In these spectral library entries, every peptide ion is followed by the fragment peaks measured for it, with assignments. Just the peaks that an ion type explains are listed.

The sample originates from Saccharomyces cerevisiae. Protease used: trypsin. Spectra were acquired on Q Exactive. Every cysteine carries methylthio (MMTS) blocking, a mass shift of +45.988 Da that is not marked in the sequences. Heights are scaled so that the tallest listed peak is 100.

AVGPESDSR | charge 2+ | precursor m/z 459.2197
	70.066 = 61 = Imm-P
	72.081 = 56 = Imm-V
	84.045 = 17 = Imm-E-18
	88.040 = 8 = Imm-D
	112.087 = 6 = Imm-R-17
	127.086 = 30 = internal GP-28
	143.118 = 100 = a2
	155.081 = 26 = internal GP
	171.112 = 31 = b2
	175.119 = 25 = y1
	262.150 = 55 = y2
	284.125 = 6 = internal GPE
	345.656 = 30 = y6^2
	374.166 = 9 = y7^2
	464.208 = 27 = y4
	593.250 = 23 = y5
	690.304 = 10 = y6
	747.326 = 70 = y7
Probability correct: 0.99